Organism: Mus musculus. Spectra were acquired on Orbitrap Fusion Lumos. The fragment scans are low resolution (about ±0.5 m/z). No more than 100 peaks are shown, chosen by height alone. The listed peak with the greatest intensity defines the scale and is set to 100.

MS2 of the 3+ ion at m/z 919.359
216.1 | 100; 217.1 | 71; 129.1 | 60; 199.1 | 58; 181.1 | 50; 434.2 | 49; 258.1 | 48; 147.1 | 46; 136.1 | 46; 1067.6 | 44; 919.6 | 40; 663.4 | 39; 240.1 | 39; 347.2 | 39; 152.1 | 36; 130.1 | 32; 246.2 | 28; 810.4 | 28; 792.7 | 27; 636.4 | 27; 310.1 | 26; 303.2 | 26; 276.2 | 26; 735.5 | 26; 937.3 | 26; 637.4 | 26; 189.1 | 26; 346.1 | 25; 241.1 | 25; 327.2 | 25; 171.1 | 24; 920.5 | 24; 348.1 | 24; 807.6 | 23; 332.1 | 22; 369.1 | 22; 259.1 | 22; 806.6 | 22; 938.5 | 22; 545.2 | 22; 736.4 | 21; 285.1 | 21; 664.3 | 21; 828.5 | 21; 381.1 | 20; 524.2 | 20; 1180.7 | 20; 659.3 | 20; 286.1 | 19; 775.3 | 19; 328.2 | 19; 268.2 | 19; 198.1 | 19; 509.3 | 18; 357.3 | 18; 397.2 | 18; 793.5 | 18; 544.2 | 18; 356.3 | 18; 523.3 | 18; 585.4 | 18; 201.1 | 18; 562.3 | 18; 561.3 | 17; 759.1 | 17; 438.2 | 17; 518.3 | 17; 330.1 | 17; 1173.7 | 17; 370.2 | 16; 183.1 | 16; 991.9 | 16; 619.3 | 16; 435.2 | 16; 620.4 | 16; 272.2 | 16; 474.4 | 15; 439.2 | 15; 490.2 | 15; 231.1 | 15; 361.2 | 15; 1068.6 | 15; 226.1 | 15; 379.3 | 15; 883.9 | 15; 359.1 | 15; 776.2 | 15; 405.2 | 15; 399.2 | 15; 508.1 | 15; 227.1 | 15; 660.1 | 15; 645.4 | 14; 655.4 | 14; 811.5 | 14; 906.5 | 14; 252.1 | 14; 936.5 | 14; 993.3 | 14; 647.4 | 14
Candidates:
1. SQSEEQSEAS(+79.97)S(+79.97)EHLEQFTQSAEK (prob. 0.50)
2. SQSEEQS(+79.97)EASS(+79.97)EHLEQFTQSAEK (prob. 0.30)
3. SQSEEQS(+79.97)EAS(+79.97)SEHLEQFTQSAEK (prob. 0.20)
The fragments leave the site open.
Neutral mass: 2755.055 Da
Assigned peaks, assuming the first: 129.1 = y1-H2O, 147.1 = y1, 152.1 = b3 2+, 198.1 = b2-H2O, 199.1 = b2-NH3, 216.1 = b2, 258.1 = y2-H2O, 276.2 = y2, 285.1 = b3-H2O, 303.2 = b3, 347.2 = y3, 434.2 = y4, 435.2 = y4 13C, 544.2 = b5-NH3 or y5-H2O, 561.3 = b5, 562.3 = y5, 659.3 = y11 2+, 663.4 = y6, 664.3 = y6 13C, 807.6 = y13 2+, 810.4 = y7, 811.5 = y7 13C, 938.5 = y8, 1067.6 = y9, 1068.6 = y9 13C, 1180.7 = y10